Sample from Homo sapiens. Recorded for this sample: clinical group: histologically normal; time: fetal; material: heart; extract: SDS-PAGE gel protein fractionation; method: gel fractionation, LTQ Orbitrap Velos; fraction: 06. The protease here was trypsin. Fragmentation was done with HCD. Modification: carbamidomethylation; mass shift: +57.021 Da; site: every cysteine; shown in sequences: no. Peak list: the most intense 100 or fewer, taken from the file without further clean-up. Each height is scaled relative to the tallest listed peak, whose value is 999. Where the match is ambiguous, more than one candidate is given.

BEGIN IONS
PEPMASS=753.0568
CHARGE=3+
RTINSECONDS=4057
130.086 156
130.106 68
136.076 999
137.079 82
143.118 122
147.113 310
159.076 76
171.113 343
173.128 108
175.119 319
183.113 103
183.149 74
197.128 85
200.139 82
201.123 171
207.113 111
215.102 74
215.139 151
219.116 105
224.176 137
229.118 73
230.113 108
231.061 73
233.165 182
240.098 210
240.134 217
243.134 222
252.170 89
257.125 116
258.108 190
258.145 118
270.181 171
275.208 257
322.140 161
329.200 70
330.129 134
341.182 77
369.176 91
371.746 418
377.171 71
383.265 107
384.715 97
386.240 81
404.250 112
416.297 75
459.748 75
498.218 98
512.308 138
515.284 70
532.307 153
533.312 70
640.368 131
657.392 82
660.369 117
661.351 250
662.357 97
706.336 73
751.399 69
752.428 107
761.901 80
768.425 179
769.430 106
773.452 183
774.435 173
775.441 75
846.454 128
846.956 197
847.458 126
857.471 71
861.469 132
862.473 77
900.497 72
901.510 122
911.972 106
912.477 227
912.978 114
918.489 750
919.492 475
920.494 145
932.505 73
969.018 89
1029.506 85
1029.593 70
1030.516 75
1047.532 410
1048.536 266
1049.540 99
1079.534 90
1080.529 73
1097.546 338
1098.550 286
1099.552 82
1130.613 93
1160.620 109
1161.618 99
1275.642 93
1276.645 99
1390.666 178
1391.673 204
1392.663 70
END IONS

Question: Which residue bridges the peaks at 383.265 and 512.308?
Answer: The peaks are 129.043 apart, matching glutamate (E) with residue mass 129.043.

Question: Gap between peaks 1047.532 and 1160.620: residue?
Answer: The residue mass of leucine or isoleucine (L/I) is 113.084, which matches the gap of 113.088.

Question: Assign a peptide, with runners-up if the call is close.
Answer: [Acetyl]-VKLEQQVDDLEGSLEQEKK
Reliability: high

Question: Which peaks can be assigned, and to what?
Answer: 130.086 is y1-NH3; 147.113 is y1; 252.170 is b2-H2O; 258.145 is y4-NH3++; 270.181 is b2; 275.208 is y2; 330.129 is int. VDD; 383.265 is b3; 384.715 is b6++; 386.240 is y3-H2O; 404.250 is y3; 459.748 is y8++; 512.308 is b4; 515.284 is y4-NH3; 532.307 is y4; 533.312 is y4 13C; 640.368 is b5; 661.351 is y5; 662.357 is y5 13C; 751.399 is b6-NH3; 768.425 is b6; 769.430 is b6 13C; 774.435 is y6; 775.441 is y6 13C; 861.469 is y7; 862.473 is y7 13C; 918.489 is y8; 919.492 is y8 13C; 920.494 is y8 13C2; 1047.532 is y9; 1048.536 is y9 13C; 1049.540 is y9 13C2; 1079.534 is b9-H2O; 1080.529 is b9-H2O 13C; 1097.546 is b9; 1098.550 is b9 13C; 1099.552 is b9 13C2; 1160.620 is y10; 1161.618 is y10 13C; 1275.642 is y11; 1276.645 is y11 13C; 1390.666 is y12; 1391.673 is y12 13C

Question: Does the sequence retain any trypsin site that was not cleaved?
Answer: Missed cleavages: 2; C-terminal to K2 and K18.

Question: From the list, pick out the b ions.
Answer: b2, b3, b4, b5, b6 and b9.

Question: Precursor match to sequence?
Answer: Theoretical m/z 753.0568; mass error 0.0 ppm.

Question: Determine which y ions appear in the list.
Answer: y1, y2, y3, y4, y5, y6, y7, y8, y9, y10, y11 and y12.